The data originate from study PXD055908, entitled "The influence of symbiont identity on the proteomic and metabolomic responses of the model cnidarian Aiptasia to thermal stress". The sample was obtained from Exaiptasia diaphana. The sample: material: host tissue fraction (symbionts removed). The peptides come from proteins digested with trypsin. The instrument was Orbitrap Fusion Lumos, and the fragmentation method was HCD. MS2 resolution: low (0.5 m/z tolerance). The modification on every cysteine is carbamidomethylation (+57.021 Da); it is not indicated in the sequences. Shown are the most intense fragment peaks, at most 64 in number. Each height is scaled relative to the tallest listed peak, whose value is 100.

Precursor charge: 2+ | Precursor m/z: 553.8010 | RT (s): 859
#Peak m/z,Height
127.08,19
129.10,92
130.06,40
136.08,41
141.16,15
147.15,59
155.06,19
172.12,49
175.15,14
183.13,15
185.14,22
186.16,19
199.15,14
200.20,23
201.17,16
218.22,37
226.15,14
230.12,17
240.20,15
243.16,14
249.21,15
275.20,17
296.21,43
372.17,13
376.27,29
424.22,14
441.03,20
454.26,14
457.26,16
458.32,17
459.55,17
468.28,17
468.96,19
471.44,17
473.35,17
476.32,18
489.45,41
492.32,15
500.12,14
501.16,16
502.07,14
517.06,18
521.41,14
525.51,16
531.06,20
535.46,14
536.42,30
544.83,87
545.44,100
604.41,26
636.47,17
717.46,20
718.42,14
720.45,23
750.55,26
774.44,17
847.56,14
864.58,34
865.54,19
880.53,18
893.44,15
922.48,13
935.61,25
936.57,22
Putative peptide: GNANNFLTKK
Conf.: 0.99
Calculated monoisotopic mass: 1105.5880 Da; Precursor error: -0.5 ppm; Explained intensity: 39%; Bond coverage: 9 of 9; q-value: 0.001
Peak assignments:
147.15,y1+
275.20,y2+
376.27,y3+
489.45,y4+
636.47,y5+
750.55,y6+
864.58,y7+
935.61,y8+
525.51,y9++
172.12,b2+
243.16,b3+
129.10,y1-H2O+
471.44,y4-H2O+
847.56,y7-NH3+
155.06,b2-NH3+
226.15,b3-NH3+
454.26,b5-NH3+
544.83,prec-H2O++
865.54,y7+ isotope